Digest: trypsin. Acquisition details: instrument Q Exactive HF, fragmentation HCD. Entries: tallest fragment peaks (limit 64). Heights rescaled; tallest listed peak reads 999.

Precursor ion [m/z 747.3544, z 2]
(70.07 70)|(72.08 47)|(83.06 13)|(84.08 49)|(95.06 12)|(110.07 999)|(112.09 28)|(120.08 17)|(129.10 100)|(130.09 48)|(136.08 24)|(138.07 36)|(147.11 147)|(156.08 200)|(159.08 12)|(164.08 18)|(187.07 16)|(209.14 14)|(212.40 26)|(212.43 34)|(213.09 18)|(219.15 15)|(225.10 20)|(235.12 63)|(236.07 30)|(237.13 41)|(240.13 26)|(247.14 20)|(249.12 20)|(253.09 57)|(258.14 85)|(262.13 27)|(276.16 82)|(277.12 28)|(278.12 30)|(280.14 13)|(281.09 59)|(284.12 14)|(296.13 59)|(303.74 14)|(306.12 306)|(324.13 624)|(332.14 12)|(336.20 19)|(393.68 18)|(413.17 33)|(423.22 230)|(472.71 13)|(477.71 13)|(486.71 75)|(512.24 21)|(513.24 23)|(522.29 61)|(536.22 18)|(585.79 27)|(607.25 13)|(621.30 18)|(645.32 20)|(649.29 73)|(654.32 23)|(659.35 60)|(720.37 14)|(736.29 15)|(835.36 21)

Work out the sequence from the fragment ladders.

Precursor (2+) at m/z 747.3544: neutral mass 1492.694 Da.

y series read C-terminus first; origin at water plus a proton (19.018):
y1 147.11: +128.09 = K
y2 276.16: +129.05 = E
y3 423.22: +147.06 = F
y4 522.29: +99.07 = V
y5 659.35: +137.06 = H
Between the last y ion and the whole peptide (MH+): 834.35 = a stretch of undetermined residues

b series, N-terminal residue first, counted from a proton (1.007):
b 187.07: +186.06 = possibly W, or A + D, or E + G
b 324.13: +137.06 = H
b 607.25: +283.12 = possibly P + W
b 736.29: +129.04 = E
b 835.36: +99.07 = V

Putting the steps together: <gap 186.06>H<gap 283.12>EVHVFEK. This is not a full sequence.

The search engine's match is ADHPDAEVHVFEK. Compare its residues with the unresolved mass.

AD weighs 186.064, for the gap of 186.06.
PDA weighs 283.117, for the gap of 283.12.
Total: 1492.695 Da calculated, 1492.694 Da from the precursor.

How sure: secure, 99%
Peaks accounted for: 147.11 y1+ | 276.16 y2+ | 423.22 y3+ | 522.29 y4+ | 659.35 y5+ | 585.79 y10++ | 654.32 y11++ | 187.07 b2+ | 324.13 b3+ | 607.25 b6+ | 736.29 b7+ | 835.36 b8+ | 486.71 b9++ | 129.10 y1-H2O+ | 130.09 y1-NH3+ | 258.14 y2-H2O+ | 645.32 y11-H2O++ | 306.12 b3-H2O+ | 477.71 b9-H2O++ | 159.08 a2+ | 296.13 a3+ | 209.14 internal-VH-CO | 213.09 internal-PD | 219.15 internal-VF-CO | 225.10 internal-DH-CO | 235.12 internal-HP | 237.13 internal-VH | 247.14 internal-VF | 249.12 internal-FE-CO | 253.09 internal-DH | 277.12 internal-FE | 284.12 internal-PDA | 336.20 internal-VHV | 413.17 internal-PDAE | 512.24 internal-PDAEV | 513.24 internal-HVFE | 649.29 internal-PDAEVH | 70.07 imm P | 72.08 imm V | 84.08 imm K-NH3 | 110.07 imm H | 120.08 imm F